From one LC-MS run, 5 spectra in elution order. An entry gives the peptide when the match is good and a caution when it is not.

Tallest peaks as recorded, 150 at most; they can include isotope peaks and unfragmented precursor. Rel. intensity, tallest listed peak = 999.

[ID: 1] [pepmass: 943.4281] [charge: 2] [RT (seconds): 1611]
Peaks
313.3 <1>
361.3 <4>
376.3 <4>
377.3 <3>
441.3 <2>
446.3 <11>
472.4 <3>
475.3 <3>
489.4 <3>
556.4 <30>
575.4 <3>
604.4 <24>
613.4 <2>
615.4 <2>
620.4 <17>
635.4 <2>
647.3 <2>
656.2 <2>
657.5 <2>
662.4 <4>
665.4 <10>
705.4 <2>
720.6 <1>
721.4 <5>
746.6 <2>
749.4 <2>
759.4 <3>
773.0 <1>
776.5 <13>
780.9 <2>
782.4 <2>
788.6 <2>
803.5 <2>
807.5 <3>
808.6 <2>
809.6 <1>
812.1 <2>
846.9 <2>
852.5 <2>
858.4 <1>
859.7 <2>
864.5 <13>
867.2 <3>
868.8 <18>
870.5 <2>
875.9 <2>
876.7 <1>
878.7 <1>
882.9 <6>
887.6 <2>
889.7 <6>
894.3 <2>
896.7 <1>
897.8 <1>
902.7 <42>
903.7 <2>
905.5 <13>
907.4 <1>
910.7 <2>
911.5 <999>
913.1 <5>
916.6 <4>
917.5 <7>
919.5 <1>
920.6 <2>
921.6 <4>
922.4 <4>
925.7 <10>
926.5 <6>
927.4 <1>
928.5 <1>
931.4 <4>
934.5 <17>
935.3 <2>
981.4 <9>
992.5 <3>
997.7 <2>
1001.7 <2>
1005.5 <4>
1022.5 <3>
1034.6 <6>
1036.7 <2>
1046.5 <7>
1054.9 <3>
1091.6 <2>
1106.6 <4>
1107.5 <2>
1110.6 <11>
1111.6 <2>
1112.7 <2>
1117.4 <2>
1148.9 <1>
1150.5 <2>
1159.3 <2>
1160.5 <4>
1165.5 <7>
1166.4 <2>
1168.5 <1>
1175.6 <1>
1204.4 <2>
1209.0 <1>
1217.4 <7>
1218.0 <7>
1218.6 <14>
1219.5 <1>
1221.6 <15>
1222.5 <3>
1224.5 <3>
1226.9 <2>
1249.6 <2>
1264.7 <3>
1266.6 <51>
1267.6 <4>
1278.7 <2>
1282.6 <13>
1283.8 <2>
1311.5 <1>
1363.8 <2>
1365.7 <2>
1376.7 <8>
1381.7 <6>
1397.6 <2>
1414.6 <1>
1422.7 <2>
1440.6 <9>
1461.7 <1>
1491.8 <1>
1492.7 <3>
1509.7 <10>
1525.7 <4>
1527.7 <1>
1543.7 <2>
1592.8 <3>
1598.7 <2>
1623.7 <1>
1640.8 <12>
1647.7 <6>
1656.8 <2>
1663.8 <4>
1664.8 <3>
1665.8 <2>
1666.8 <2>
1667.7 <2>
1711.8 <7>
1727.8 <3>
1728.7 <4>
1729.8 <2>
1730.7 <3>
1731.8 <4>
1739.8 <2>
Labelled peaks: y11 at 1266.6; y11 M+1 at 1267.6
ID: [+229.1629]-M[+15.9949]QDTMEENSESALR (confidence 0.60); [+229.1629]-MQDTM[+15.9949]EENSESALR (confidence 0.25)
Positional isomers that this scan does not fully resolve.
Protein's organism: Homo sapiens

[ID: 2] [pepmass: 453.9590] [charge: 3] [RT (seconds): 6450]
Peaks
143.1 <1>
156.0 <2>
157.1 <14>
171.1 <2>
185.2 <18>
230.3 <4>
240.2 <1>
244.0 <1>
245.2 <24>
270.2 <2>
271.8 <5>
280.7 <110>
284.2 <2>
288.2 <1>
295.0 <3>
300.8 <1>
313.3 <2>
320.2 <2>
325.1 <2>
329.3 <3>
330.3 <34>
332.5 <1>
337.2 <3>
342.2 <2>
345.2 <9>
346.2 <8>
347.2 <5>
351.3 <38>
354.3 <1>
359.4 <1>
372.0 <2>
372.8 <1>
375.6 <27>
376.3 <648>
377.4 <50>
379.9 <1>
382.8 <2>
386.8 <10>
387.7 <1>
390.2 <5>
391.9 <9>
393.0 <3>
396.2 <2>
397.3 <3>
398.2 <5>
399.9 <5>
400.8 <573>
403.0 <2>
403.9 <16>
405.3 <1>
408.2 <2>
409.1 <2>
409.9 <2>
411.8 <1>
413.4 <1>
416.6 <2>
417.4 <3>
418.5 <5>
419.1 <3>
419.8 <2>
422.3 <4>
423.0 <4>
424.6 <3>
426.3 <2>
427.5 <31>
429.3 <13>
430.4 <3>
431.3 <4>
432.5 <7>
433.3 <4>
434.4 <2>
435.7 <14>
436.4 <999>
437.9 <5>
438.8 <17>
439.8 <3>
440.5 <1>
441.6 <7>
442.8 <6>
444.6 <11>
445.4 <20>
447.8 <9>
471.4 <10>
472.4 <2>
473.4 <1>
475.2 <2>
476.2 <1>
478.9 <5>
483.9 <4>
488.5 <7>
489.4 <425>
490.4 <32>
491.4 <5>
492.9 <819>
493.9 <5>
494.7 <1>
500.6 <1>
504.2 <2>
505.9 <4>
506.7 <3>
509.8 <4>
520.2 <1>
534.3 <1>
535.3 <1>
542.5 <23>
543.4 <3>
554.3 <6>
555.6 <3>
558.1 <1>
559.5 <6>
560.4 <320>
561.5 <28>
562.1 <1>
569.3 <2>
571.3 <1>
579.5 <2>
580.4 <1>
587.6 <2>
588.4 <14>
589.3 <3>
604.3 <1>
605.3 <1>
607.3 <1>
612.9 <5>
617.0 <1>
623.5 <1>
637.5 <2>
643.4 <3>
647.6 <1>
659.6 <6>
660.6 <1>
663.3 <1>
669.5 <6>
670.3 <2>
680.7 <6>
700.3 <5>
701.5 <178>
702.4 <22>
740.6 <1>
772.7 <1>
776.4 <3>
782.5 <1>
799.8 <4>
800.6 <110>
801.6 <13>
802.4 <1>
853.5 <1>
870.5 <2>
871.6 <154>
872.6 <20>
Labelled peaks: b7 2+ at 436.4; b8 2+ at 492.9; y1 at 376.3; b6 2+ at 400.8; y2 at 489.4; y3 at 560.4; b5 at 701.5; b7 at 871.6; y3 2+ at 280.7; b6 at 800.6; y1 M+1 at 377.4; b5 2+ at 351.3; y4 2+ at 330.3; y2 M+1 at 490.4; b7-H2O 2+ at 427.5; y3 M+1 at 561.5; y2 2+ at 245.2; y3-H2O at 542.5; b5 M+1 at 702.4; b7 M+1 at 872.6; b6 M+1 at 801.6; y3-H2O M+1 at 543.4
ID: [+229.1629]-VSGDLVALK[+229.1629] (confidence 0.99)
Calculated monoisotopic mass: 1358.8539 Da | Mass error: +0.9 ppm | Protein's organism: Homo sapiens

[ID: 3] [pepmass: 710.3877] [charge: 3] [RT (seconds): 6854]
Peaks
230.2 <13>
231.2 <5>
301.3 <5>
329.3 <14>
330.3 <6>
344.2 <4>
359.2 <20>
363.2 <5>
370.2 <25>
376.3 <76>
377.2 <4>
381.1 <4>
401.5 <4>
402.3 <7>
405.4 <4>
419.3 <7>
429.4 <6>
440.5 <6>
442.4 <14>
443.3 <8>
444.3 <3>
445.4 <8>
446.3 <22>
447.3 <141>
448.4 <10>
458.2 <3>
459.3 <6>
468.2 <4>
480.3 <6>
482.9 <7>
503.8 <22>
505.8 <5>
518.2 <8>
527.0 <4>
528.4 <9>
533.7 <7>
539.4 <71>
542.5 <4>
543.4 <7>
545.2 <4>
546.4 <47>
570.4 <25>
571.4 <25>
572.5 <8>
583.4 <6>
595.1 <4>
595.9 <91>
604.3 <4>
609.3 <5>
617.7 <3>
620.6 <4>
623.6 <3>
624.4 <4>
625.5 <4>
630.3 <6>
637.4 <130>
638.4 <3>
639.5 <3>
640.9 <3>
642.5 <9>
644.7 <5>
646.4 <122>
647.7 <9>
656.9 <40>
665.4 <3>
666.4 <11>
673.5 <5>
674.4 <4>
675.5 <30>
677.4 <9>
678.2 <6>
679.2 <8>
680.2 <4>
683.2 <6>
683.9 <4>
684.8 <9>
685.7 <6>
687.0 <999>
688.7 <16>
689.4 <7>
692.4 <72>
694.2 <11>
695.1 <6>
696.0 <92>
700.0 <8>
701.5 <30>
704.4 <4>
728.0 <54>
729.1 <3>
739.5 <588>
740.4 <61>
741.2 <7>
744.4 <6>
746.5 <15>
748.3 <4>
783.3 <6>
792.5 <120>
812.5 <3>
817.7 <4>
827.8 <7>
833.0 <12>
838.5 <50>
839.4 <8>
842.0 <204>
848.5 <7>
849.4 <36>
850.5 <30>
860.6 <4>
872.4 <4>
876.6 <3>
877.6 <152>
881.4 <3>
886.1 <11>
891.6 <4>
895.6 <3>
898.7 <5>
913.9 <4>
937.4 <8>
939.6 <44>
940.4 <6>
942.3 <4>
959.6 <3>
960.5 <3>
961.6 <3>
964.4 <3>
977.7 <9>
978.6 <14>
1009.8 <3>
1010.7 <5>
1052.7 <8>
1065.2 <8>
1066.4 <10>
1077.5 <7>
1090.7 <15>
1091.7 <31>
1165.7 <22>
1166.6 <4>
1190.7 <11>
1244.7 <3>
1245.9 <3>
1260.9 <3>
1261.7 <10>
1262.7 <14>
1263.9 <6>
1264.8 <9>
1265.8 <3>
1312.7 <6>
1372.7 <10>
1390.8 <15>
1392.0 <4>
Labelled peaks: b12-H2O 2+ at 687.0; y7 at 739.5; b11-H2O 2+ at 637.4; b11 2+ or b4-H2O at 646.4; b12 2+ at 696.0; b10 2+ at 595.9; b9 2+ at 539.4; y7 M+1 at 740.4; y8 at 838.5; y9 at 939.6; y7 2+ at 370.2; b8 2+ at 503.8; y8 M+1 at 839.4; y9 M+1 at 940.4
ID: [+229.1629]-EM[+15.9949]ASLSAAAITVPPSVPSR (confidence 0.60)

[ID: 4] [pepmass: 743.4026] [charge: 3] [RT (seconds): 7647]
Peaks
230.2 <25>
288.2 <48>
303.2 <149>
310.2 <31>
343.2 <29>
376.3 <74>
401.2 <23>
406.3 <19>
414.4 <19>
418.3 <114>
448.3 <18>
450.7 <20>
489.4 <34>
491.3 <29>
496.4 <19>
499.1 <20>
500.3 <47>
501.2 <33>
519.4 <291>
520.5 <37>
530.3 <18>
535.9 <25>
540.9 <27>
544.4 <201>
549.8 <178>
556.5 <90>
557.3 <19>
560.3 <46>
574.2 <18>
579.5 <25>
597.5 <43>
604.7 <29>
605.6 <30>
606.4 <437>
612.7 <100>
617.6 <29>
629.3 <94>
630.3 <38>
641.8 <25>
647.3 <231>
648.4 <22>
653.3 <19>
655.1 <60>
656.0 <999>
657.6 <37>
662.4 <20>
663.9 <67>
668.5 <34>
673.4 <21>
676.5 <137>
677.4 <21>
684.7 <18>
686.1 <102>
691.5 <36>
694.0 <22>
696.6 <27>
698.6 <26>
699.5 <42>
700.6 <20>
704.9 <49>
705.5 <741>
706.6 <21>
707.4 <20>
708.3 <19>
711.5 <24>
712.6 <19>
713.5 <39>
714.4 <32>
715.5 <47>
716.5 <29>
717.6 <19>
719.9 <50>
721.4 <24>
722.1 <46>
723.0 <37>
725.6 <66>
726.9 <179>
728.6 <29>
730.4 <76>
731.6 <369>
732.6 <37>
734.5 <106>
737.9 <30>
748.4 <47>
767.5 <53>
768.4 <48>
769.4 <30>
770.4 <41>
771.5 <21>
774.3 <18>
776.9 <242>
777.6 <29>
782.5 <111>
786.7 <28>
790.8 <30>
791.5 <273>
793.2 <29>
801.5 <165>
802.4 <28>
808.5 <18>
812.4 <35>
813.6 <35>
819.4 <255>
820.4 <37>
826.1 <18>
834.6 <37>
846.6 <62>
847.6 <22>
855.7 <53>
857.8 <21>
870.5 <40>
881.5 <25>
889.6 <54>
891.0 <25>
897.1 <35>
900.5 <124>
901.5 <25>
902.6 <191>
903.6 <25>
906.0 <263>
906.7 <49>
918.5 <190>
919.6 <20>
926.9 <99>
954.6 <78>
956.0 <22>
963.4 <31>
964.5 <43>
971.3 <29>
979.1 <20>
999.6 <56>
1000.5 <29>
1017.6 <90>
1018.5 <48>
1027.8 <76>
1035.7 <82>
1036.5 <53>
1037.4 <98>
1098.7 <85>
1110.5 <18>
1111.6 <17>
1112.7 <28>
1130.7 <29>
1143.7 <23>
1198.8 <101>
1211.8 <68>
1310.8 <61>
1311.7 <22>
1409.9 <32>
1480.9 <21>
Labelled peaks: b10 2+ at 656.0; b11 2+ at 705.5; b9 2+ at 606.4; y4 at 519.4; b13 2+ at 791.5; b15 2+ at 906.0; y7 at 819.4; y5 at 647.3; b3 at 544.4; b6 at 902.6; y8 at 918.5; b8 2+ at 549.8; b5 at 801.5; y2 at 303.2; y8-H2O at 900.5; y3 at 418.3; b13-H2O 2+ at 782.5; y5-H2O at 629.3; y9 at 1017.6; b8 at 1098.7; y6-H2O at 730.4; y12 2+ at 663.9; b10 at 1310.8; y9 M+1 at 1018.5; y6 at 748.4; y7 M+1 at 820.4; y4 M+1 at 520.5; y10 at 1130.7; b6 M+1 at 903.6; b10 M+1 at 1311.7; y5 M+1 at 648.4; b12 at 1480.9; y8 M+1 at 919.6
ID: [+229.1629]-SNLPC[+57.0215]TPVLVVATQTDQR (confidence 0.99)
Calculated monoisotopic mass: 2227.1834 Da | Mass error: +1.2 ppm | Protein's organism: Homo sapiens

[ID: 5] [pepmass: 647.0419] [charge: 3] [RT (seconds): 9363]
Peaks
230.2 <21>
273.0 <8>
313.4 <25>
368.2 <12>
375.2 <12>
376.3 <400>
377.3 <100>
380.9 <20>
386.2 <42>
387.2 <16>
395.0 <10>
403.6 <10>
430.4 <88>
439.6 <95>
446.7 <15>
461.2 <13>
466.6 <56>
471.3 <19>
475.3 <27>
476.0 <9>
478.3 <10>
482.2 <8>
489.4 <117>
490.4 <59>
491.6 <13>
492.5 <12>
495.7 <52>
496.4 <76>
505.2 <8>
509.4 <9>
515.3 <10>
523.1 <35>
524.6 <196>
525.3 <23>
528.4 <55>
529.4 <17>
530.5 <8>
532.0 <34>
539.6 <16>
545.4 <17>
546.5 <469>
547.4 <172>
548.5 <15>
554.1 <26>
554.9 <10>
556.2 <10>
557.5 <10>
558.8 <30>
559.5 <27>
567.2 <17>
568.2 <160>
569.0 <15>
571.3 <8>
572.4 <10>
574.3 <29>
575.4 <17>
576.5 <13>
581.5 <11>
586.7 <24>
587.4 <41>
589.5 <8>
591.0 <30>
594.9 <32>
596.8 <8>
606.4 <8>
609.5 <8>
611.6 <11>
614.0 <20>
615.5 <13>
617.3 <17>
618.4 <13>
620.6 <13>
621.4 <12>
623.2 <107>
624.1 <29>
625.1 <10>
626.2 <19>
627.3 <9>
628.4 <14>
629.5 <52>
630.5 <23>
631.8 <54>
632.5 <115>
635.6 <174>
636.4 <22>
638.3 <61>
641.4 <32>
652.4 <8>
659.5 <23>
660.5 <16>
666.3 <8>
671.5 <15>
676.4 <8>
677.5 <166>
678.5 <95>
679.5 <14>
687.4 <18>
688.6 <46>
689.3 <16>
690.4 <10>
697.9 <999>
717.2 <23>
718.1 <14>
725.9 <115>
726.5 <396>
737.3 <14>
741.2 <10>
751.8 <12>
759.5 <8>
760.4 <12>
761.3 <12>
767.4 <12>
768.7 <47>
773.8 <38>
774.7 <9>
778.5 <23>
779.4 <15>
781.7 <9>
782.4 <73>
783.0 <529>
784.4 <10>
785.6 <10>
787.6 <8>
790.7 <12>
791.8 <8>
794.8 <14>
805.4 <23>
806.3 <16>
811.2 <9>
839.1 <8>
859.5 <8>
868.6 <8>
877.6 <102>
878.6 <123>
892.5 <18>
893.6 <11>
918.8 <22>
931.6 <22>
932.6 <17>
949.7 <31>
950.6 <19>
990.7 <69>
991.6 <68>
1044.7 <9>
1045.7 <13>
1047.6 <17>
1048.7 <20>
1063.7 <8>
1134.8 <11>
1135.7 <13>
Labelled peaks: y3 at 546.5; y1 at 376.3; b8 2+ at 524.6; y3 M+1 at 547.4; y4 or b4 at 677.5; b9 2+ at 568.2; y2 at 489.4; b12 2+ at 725.9; b10-H2O 2+ or y10-H2O 2+ at 623.2; b6 at 877.6; y1 M+1 at 377.3; b6 2+ at 439.6; b7 at 990.7; y3-H2O at 528.4; y8 2+ at 532.0; y7 at 949.7; y7 2+ at 475.3; b5 at 778.5; y7-H2O at 931.6; y7 M+1 at 950.6; y3-H2O M+1 at 529.4; b5 M+1 at 779.4
ID: [+229.1629]-TFQATVLGSQMGLK[+229.1629] (confidence 0.99)
Calculated monoisotopic mass: 1938.1014 Da | Mass error: +1.3 ppm | Protein's organism: Homo sapiens

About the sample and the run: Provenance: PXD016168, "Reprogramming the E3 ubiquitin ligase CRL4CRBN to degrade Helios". Sample from Homo sapiens. The proteins underwent trypsin digestion. The instrument was Orbitrap Fusion Lumos, and the fragmentation method was CID. The fragment scans are low resolution (about ±0.5 m/z).